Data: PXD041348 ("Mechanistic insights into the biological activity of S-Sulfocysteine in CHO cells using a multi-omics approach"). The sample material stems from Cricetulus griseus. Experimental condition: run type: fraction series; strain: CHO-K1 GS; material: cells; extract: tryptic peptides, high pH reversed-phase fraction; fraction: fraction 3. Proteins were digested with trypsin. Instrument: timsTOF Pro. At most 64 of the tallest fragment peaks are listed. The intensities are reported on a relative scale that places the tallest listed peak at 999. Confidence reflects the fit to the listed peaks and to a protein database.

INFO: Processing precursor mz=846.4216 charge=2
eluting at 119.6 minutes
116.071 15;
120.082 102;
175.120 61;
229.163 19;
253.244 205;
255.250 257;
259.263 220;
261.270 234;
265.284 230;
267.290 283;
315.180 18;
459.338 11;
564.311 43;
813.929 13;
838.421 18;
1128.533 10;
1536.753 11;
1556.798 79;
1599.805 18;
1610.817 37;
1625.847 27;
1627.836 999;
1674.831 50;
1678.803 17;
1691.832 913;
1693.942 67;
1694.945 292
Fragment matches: y1 at 175.120 | y4 at 564.311 | b7 at 1128.533 | p at 1691.832 | immonium F at 120.082
Interpretation: (tmtpro)-M(ox)NSFVNDIFER (0.60)
Precursor neutral mass: 1690.829 Da